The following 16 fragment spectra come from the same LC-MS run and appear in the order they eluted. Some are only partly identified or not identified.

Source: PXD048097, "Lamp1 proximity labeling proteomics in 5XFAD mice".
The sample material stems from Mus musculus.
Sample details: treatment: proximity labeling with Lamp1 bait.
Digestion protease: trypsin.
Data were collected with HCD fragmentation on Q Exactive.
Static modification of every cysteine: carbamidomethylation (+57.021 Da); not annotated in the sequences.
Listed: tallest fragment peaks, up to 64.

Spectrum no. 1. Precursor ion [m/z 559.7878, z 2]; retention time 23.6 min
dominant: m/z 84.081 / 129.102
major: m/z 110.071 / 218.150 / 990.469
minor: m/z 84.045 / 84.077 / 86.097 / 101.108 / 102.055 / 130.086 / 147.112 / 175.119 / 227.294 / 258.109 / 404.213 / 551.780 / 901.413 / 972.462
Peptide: KSEEQIGEAK
Confidence in the match: 90%
Runners-up: none
Elemental formula: C46H79N13O19
Calculated mass: 1117.5615 Da
Intensity explained: 85%
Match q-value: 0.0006
Neutral mass: 1117.561 Da
Residues whose order the peaks leave open: S2-I6, G7-E8
Fragment ions:
mz,ion
84.045,Imm-E-H2O
84.081,Imm-K-NH3
86.097,Imm-L/I
101.108,a1
102.055,Imm-E
129.102,y1-H2O
130.086,y1-NH3
147.112,y1
218.150,y2
258.109,internal GEA
404.213,y4
972.462,b9
990.469,y9

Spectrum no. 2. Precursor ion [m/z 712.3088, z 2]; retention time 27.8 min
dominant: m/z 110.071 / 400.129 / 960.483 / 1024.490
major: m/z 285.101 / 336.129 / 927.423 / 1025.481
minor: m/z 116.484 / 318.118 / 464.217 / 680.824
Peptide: HM[+15.9949]DPPPAPM[+15.9949]QDR
Confidence in the match: 90%
Runners-up: none
Elemental formula: C58H90N18O20S2
Calculated mass: 1422.6020 Da
Intensity explained: 85%
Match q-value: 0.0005
Neutral mass: 1422.603 Da
Residues whose order the peaks leave open: H1-M2, P5-R12
Fragment ions:
mz,ion
110.071,Imm-H
285.101,b2
336.129,b3-CH4SO
400.129,b3
464.217,y8(2+)
927.423,y8
960.483,y9-CH4SO
1024.490,y9

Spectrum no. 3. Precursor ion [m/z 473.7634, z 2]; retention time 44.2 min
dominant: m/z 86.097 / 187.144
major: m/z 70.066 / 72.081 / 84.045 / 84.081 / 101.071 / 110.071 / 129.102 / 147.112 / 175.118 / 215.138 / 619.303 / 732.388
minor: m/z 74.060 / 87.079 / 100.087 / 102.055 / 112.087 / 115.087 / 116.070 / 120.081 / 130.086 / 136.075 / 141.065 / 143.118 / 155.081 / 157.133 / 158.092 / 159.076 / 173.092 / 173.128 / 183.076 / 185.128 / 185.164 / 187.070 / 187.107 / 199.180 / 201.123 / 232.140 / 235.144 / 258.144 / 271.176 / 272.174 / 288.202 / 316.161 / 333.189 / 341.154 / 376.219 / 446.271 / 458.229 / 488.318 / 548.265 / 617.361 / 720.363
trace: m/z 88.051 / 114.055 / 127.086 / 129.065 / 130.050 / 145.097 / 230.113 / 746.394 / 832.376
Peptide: TLLAGDTQK
Confidence in the match: 99%
Runners-up: none
Elemental formula: C40H71N11O15
Calculated mass: 945.5131 Da
Intensity explained: 53%
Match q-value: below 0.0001
Neutral mass: 945.512 Da
Residues whose order the peaks leave open: T1-L2, G5-D6, T7-Q8
Fragment ions:
mz,ion
74.060,a1
84.045,Imm-Q-NH3
84.081,Imm-K-NH3
86.097,Imm-L/I
101.071,Imm-Q
129.065,internal AG
129.102,y1-H2O
130.086,y1-NH3
147.112,y1
157.133,internal LA-CO
185.128,internal LA
187.144,a2
215.138,b2
230.113,internal TQ
258.144,y2-NH3
376.219,y3
548.265,y5
619.303,y6
732.388,y7

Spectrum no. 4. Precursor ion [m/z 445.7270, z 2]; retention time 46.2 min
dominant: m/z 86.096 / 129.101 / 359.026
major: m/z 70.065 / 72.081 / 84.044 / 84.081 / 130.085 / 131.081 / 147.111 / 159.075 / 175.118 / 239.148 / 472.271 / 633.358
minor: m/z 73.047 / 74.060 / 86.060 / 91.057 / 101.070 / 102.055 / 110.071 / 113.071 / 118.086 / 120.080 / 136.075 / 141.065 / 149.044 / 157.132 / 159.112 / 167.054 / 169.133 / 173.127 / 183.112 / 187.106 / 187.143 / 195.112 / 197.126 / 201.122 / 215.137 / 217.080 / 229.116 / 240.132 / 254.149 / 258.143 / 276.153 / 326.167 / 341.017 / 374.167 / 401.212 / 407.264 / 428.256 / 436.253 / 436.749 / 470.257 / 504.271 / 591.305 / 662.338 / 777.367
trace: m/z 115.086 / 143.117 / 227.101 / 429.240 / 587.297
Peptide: KEEEVEK
Confidence in the match: 60%
Runners-up: none
Neutral mass: 889.439 Da
Fragment ions:
mz,ion
72.081,Imm-V
84.044,Imm-E-H2O
84.081,Imm-K-NH3
102.055,Imm-E
129.101,y1-H2O
130.085,y1-NH3
147.111,y1
240.132,b2-H2O
258.143,b2
276.153,y2
504.271,y4

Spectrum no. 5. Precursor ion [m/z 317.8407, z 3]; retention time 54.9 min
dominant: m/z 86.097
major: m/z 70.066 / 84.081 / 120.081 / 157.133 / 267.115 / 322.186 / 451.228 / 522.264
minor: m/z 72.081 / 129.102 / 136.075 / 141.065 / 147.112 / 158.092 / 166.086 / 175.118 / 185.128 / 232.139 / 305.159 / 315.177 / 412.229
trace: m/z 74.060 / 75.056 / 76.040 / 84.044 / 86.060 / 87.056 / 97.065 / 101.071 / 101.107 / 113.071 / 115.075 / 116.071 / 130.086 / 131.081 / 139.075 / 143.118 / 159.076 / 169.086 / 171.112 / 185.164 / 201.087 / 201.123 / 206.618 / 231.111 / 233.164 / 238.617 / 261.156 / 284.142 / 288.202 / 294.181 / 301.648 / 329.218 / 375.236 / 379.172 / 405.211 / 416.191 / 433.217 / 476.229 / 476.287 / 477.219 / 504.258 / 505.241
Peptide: KLSFPM[+15.9949]GR
Confidence in the match: 99%
Runners-up: none
Elemental formula: C42H70N12O11S
Calculated mass: 950.5008 Da
Intensity explained: 44%
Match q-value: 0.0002
Neutral mass: 950.500 Da
Residues whose order the peaks leave open: K1-S3
Fragment ions:
mz,ion
70.066,Imm-P
84.081,Imm-K-NH3
86.097,Imm-L/I
101.107,a1
120.081,Imm-F
158.092,y1-NH3
175.118,y1
206.618,y4-CH4SO(2+)
232.139,y2
238.617,y4(2+)
315.177,y3-CH4SO
329.218,b3
379.172,y3
412.229,y4-CH4SO
476.229,y4
476.287,b4

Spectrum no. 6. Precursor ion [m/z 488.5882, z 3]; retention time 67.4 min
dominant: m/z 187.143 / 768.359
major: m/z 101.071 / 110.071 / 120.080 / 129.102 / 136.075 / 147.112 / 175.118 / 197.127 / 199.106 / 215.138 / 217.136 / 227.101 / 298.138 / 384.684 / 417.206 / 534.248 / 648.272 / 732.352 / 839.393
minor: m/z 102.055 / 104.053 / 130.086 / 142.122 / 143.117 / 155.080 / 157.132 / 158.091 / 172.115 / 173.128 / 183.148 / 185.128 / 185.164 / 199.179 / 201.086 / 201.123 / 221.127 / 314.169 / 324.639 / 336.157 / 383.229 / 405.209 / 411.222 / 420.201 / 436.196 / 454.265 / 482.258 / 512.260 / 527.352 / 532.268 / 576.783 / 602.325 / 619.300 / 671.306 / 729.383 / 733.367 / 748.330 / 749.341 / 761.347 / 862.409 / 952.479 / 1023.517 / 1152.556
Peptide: TLPEALAPHETER
Confidence in the match: 99%
Runners-up: none
Elemental formula: C63H102N18O22
Calculated mass: 1462.7416 Da
Intensity explained: 61%
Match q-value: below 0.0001
Neutral mass: 1462.743 Da
Residues whose order the peaks leave open: T1-L2, T11-E12
Fragment ions:
mz,ion
102.055,Imm-E
110.071,Imm-H
157.132,internal AL-CO
158.091,y1-NH3
175.118,y1
185.128,internal AL
187.143,a2
197.127,b2-H2O
199.106,internal PE-CO
201.086,internal EA
215.138,b2
227.101,internal PE
298.138,internal PEA
314.169,internal EAL
336.157,y5(2+)
384.684,y6(2+)
405.209,y3
411.222,internal LPEA
417.206,y11(3+)
420.201,y7(2+)
482.258,internal PEALA
512.260,y9(2+)
534.248,y4
576.783,y10(2+)
671.306,y5
768.359,y6
839.393,y7
952.479,y8
1023.517,y9
1152.556,y10

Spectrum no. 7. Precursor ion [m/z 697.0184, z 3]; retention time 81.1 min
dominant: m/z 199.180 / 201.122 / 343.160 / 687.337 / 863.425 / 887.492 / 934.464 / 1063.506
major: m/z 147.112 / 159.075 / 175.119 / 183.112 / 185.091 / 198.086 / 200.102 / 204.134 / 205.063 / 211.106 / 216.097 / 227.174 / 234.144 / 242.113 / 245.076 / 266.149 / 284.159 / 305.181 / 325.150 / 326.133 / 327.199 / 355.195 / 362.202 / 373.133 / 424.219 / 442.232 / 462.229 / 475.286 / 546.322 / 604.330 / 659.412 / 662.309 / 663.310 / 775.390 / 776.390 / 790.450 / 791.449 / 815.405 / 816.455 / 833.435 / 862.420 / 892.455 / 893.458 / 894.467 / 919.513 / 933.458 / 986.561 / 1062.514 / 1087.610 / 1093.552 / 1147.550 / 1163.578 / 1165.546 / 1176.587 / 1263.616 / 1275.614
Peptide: SATTVPSGLGAGEQTQEGLTGK
Confidence in the match: 90%
Runners-up: none
Elemental formula: C86H145N25O35
Calculated mass: 2088.0335 Da
Intensity explained: 24%
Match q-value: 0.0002
Neutral mass: 2088.033 Da
Residues whose order the peaks leave open: S1-A2, T3-V5, P6-L9, G10-A11, G12-Q14, T15-Q16, G18-L19
Fragment ions:
mz,ion
147.112,y1
159.075,b2
201.122,y4-NH3(2+)
204.134,y2
242.113,b3-H2O
266.149,internal VPS-H2O
284.159,internal VPS
305.181,y3
343.160,b4-H2O
355.195,internal PSGL
442.232,b5-H2O
475.286,y5
604.330,y6
815.405,y17(2+)
833.435,y8
1147.550,y11
1275.614,y13
Likely interfering peptide: QSLEASLAETEGR, 2+, precursor 695.85. Ions: y1 175.119, b2 216.097, y4 462.229, y6 662.309, y7 775.390, y8 862.420, y9 933.458

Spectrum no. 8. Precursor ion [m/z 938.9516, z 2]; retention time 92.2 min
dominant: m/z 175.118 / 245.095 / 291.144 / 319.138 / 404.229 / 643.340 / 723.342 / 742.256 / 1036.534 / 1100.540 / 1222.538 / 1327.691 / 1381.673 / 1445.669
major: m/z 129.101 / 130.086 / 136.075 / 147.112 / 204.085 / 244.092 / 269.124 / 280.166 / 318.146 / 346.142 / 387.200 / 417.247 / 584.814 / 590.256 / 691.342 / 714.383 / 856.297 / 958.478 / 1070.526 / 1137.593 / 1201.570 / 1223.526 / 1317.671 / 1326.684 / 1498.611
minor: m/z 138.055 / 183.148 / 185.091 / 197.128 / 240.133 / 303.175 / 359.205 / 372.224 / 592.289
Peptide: GGGFLPM[+15.9949]TPM[+15.9949]AAAPEGNVK
Confidence in the match: 90%
Runners-up: none
Elemental formula: C81H129N21O26S2
Calculated mass: 1875.8859 Da
Intensity explained: 50%
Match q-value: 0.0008
Neutral mass: 1875.889 Da
Residues whose order the peaks leave open: G1-F4, P6-M7, P9-A12, P14-E15, G16-V18
Fragment ions:
mz,ion
129.101,y1-H2O
130.086,y1-NH3
147.112,y1
240.133,internal AAP
291.144,a4
319.138,b4
346.142,internal PM[+15.9949]T
417.247,y4
592.289,y12-H2O(2+)
643.340,y6
691.342,y14-CH4SO(2+)
714.383,y7
723.342,y14(2+)
1036.534,y11-CH4SO
1100.540,y11
1137.593,y12-CH4SO
1201.570,y12
1381.673,y14-CH4SO
1445.669,y14

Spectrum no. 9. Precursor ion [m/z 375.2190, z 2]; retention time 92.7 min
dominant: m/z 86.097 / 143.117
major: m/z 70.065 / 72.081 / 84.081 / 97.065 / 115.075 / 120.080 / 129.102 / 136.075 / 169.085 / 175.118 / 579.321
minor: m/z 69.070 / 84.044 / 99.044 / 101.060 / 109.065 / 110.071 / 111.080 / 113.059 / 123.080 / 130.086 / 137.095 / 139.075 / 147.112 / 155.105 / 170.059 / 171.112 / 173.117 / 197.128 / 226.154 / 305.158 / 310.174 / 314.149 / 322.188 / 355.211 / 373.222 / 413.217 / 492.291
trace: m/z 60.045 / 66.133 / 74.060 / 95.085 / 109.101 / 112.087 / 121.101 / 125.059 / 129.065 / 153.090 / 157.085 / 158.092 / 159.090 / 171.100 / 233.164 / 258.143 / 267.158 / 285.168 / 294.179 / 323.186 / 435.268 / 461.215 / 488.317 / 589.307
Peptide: GLSGLFR
Confidence in the match: 95%
Runners-up: none
Elemental formula: C34H56N10O9
Calculated mass: 748.4232 Da
Intensity explained: 45%
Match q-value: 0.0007
Neutral mass: 748.423 Da
Residues whose order the peaks leave open: G1-L2
Fragment ions:
mz,ion
60.045,Imm-S
86.097,Imm-L/I
112.087,Imm-R-NH3
120.080,Imm-F
143.117,a2
158.092,y1-NH3
171.112,b2
175.118,y1
258.143,b3
305.158,y2-NH3
322.188,y2
435.268,y3
492.291,y4
579.321,y5

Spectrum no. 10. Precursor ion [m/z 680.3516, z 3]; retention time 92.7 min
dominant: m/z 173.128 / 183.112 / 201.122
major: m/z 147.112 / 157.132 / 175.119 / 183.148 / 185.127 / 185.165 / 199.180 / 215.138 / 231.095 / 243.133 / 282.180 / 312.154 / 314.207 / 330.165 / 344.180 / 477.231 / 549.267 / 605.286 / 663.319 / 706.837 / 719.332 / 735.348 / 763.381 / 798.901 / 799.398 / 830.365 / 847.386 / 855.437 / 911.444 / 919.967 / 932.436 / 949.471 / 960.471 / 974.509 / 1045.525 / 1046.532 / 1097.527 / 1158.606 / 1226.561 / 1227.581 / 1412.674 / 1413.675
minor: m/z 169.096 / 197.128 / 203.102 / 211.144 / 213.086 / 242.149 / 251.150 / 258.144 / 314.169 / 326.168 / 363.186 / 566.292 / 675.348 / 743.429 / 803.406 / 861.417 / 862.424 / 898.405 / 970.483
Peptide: VTELALSVEHLQNQNSEK
Confidence in the match: 99%
Runners-up: none
Elemental formula: C86H143N25O32
Calculated mass: 2038.0331 Da
Intensity explained: 72%
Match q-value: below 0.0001
Neutral mass: 2038.033 Da
Residues whose order the peaks leave open: S16-E17
Fragment ions:
mz,ion
147.112,y1
157.132,internal LA-CO
173.128,a2
183.112,b2-H2O
185.127,internal LA
201.122,b2
203.102,internal TE-CO
213.086,internal TE-H2O
215.138,internal EL-CO
231.095,internal TE
242.149,internal LQ
243.133,internal EL
251.150,internal HL
258.144,y2-H2O
312.154,b3-H2O
314.169,internal ELA
326.168,internal TEL-H2O
330.165,b3
344.180,internal TEL
363.186,y3
477.231,y4
549.267,y9(2+)
605.286,y5
663.319,y11(2+)
706.837,y12(2+)
719.332,y6
763.381,y13(2+)
798.901,y14(2+)
799.398,y14(2+) M+1
830.365,y7-NH3
847.386,y7
855.437,y15(2+)
911.444,y16-NH3(2+)
919.967,y16(2+)
960.471,y8
970.483,y17(2+)
1097.527,y9
1226.561,y10
1412.674,y12
1413.675,y12 M+1

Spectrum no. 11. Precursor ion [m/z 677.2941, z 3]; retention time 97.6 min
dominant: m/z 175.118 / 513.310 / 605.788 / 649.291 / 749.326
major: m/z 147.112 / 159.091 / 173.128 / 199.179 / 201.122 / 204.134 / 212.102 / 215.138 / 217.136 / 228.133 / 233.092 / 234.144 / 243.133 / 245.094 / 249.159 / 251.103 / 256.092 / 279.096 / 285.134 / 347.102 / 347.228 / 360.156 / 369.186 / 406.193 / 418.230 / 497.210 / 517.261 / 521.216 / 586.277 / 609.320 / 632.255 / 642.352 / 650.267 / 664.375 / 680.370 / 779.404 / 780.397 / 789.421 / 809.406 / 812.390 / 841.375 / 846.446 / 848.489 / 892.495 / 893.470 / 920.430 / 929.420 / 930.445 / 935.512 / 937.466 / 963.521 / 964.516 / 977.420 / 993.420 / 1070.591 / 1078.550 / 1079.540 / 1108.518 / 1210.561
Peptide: YDATMVEINPM[+15.9949]VEDSDGK
Confidence in the match: 80%
Runners-up: YDATM[+15.9949]VEINPMVEDSDGK (confidence 5%)
Neutral mass: 2028.860 Da
Fragment ions (top candidate):
mz,ion
147.112,y1
204.134,y2
251.103,a2
279.096,b2
360.156,internal MVE
406.193,y4
497.210,y9(2+)
521.216,y5
632.255,y6-H2O
650.267,y6
749.326,y7
929.420,y9-CH4SO
993.420,y9

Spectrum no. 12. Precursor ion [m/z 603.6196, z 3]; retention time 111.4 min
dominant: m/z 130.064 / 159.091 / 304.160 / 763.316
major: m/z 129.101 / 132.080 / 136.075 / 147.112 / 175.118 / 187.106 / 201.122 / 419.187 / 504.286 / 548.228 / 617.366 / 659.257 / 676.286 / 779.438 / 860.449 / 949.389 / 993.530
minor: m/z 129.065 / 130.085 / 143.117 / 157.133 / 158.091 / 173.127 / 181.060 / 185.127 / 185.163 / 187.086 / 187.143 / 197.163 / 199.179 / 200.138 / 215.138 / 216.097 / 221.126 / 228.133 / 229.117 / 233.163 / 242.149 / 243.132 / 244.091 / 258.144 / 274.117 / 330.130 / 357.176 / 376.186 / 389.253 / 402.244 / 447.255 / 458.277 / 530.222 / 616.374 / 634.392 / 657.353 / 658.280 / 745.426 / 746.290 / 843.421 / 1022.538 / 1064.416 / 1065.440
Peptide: KIFDLQDWSQEDER
Confidence in the match: 99%
Runners-up: none
Elemental formula: C79H117N21O28
Calculated mass: 1807.8377 Da
Intensity explained: 58%
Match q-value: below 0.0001
Neutral mass: 1807.837 Da
Residues whose order the peaks leave open: K1-F3, D4-L5
Fragment ions:
mz,ion
158.091,y1-NH3
159.091,Imm-W
175.118,y1
201.122,internal DL-CO
216.097,internal SQ
229.117,internal DL
242.149,internal LQ
244.091,internal QD
274.117,internal WS
304.160,y2
330.130,y5-NH3(2+)
357.176,internal DLQ
376.186,internal IFD
389.253,b3
419.187,y3
530.222,y4-H2O
548.228,y4
617.366,b5
658.280,y5-H2O
659.257,y5-NH3
676.286,y5
745.426,b6
746.290,y6-NH3
763.316,y6
843.421,b7-NH3
860.449,b7
949.389,y7
1064.416,y8

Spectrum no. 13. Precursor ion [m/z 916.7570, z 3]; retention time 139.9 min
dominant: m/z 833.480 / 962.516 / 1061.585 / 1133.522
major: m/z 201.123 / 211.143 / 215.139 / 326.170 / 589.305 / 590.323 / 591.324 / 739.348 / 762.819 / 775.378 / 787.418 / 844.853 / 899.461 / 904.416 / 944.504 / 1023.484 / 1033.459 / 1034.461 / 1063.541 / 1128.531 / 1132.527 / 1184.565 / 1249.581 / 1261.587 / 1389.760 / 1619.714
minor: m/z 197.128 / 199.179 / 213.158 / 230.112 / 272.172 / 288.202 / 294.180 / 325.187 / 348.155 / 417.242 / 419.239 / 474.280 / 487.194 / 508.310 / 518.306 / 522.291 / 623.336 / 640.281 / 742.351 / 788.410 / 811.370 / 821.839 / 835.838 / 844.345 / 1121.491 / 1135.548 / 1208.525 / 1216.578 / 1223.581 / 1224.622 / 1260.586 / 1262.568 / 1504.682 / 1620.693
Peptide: VPLAHPEDM[+15.9949]DSSDNYVEPLDTIFK
Confidence in the match: 90%
Runners-up: none
Elemental formula: C121H182N28O43S
Calculated mass: 2747.2636 Da
Intensity explained: 35%
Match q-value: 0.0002
Neutral mass: 2747.249 Da
Residues whose order the peaks leave open: V1-P2, L3-H5, P6-D10, S12-N14, P18-L19, T21-I22, F23-K24
Fragment ions:
mz,ion
197.128,b2
294.180,y2
326.170,internal VEP
417.242,y7(2+)
419.239,internal PLAH
508.310,y4
518.306,b5
522.291,y9-H2O(2+)
623.336,y5
762.819,b14(2+)
833.480,y7
835.838,b15-NH3(2+)
844.345,b15(2+)
844.853,b15(2+) M+1
944.504,y8-H2O
962.516,y8
1061.585,y9
1121.491,b10
1208.525,b11

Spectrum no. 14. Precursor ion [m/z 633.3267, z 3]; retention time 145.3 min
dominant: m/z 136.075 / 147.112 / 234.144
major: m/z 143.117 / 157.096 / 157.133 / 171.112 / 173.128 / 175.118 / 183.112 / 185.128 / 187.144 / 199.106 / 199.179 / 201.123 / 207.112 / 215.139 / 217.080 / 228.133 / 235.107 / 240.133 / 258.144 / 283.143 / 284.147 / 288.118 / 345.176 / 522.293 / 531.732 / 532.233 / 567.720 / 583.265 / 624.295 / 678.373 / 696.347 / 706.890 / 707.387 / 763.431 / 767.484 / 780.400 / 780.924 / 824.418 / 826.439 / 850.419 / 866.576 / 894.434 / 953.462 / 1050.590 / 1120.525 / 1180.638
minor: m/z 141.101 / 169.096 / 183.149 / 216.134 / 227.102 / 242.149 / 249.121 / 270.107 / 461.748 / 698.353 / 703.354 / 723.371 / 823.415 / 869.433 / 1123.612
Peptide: IAVVTFFPENGVSDFQK
Confidence in the match: 90%
Runners-up: none
Elemental formula: C89H132N20O26
Calculated mass: 1896.9622 Da
Intensity explained: 14%
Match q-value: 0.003
Neutral mass: 1896.958 Da
Residues whose order the peaks leave open: I1-A2, V3-F7, P8-E9, S13-Q16
Fragment ions:
mz,ion
147.112,y1
157.133,a2
185.128,b2
258.144,y2-NH3
624.295,y5
723.371,y6
780.400,y7
894.434,y8
1120.525,y10

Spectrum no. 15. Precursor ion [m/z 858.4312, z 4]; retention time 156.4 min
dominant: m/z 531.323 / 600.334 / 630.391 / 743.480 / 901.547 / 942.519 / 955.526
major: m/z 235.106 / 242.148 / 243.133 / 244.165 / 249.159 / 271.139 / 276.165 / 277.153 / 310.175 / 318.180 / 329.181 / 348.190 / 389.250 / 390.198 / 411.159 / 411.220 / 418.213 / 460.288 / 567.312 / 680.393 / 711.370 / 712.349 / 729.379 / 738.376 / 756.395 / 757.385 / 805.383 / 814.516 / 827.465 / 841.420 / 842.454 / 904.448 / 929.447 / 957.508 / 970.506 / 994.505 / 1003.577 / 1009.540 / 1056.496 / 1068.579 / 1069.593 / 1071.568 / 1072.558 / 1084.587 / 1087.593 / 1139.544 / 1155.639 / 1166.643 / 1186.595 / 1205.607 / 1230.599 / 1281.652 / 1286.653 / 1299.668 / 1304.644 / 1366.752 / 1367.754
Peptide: AQAALDSVSGLEQGHTQYLASSEDASALVAALTR
Confidence in the match: 90%
Runners-up: none
Elemental formula: C145H236N42O54
Calculated mass: 3429.7012 Da
Intensity explained: 31%
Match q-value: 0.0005
Neutral mass: 3429.696 Da
Residues whose order the peaks leave open: A1-A3, A4-V8, S9-E23, D24-A25, T33-R34
Fragment ions:
mz,ion
242.148,internal VAA
271.139,b3
276.165,y2
389.250,y3
460.288,y4
531.323,y5
630.391,y6
738.376,b8-H2O
743.480,y7
756.395,b8
814.516,y8
901.547,y9
1069.593,y11-H2O
1087.593,y11
1286.653,y13-NH3
Likely interfering peptide: YIAIASTTVETAEPEKEVEPALELLEPIDQK, 4+, precursor 857.45. Ions: b2 277.153, b3 348.190, y3 390.198, y5 600.334, y6 729.379, y9 1084.587

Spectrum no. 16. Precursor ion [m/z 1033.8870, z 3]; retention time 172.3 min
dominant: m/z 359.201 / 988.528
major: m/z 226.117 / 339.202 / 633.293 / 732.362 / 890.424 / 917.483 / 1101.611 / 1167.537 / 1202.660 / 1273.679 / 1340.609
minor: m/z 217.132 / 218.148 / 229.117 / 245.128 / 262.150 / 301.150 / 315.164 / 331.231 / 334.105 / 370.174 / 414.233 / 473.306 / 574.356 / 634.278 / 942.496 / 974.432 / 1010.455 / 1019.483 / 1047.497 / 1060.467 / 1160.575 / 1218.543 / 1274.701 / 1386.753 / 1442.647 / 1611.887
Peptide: LSNVSSSGSINLLESPQLATLAEDVTAALAK
Confidence in the match: 90%
Runners-up: none
Elemental formula: C133H227N35O49
Calculated mass: 3098.6347 Da
Intensity explained: 52%
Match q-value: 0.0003
Neutral mass: 3098.639 Da
Residues whose order the peaks leave open: L1-N3, S5-S15, P16-L18, E23-V25, A30-K31
Fragment ions:
mz,ion
218.148,y2
226.117,internal PQ
301.150,internal SNV
315.164,b3
331.231,y3
339.202,internal PQL
414.233,b4
473.306,y5
574.356,y6
917.483,y9
988.528,y10
1101.611,y11
1202.660,y12
1273.679,y13
1611.887,y16